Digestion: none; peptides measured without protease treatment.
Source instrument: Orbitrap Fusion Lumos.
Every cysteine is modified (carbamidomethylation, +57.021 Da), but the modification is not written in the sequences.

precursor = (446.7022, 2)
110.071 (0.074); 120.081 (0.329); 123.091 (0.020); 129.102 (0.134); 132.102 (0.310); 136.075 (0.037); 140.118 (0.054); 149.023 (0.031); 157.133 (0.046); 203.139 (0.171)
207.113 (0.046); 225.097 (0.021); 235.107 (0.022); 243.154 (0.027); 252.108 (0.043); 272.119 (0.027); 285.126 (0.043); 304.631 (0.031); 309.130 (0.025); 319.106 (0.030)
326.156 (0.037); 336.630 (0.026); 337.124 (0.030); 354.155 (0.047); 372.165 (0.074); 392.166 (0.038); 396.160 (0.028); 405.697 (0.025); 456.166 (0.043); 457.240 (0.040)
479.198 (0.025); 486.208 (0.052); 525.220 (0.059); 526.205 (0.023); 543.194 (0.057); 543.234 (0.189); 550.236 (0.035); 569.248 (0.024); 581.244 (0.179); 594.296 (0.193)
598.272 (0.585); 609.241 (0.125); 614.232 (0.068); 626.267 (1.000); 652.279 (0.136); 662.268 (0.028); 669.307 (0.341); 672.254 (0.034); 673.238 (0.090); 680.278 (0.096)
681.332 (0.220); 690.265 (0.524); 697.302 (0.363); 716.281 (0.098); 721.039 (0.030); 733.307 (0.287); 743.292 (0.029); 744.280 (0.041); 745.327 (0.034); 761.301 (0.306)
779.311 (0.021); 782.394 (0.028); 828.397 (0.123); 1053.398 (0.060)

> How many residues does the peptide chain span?
Peptide length = 8 residues.

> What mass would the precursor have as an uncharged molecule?
With 1.00728 as the proton mass, (m/z − 1.00728) × 2 = 891.390 Da.

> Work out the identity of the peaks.
132.102 (y1 +L), 203.139 (y2 +A), 745.327 (y7), 235.107 (b2 +FS), 372.165 (b3 +H), 486.208 (b4 +N), 543.234 (b5 +G), 272.119 (b5++), 690.265 (b6 +M[Oxidation]), 761.301 (b7 +A), 457.240 (y5-CH4SO), 594.296 (y6-CH4SO), 681.332 (y7-CH4SO), 354.155 (b3-H2O), 525.220 (b5-H2O), 526.205 (b5-NH3), 626.267 (b6-CH4SO), 672.254 (b6-H2O), 673.238 (b6-NH3), 336.630 (b6-H2O++), 337.124 (b6-NH3++), 697.302 (b7-CH4SO), 743.292 (b7-H2O), 744.280 (b7-NH3), 207.113 (a2), 662.268 (a6), 733.307 (a7), 309.130 (int. HNG), 319.106 (int. NGM[Oxidation]), 396.160 (int. SHNG), 456.166 (int. HNGM[Oxidation]), 110.071 (Imm-H), 120.081 (Imm-F)

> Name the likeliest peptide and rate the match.
FSHNGM[Oxidation]AL
Chance of being right: 0.99

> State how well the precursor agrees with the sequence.
Referenced to the computed m/z of 446.7027, the error is -1.2 ppm.

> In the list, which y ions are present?
y1, y2 and y7.

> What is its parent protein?
Endoplasmic reticulum junction formation protein lunapark (LNPK, Q9C0E8, Homo sapiens), residues 280 to 287.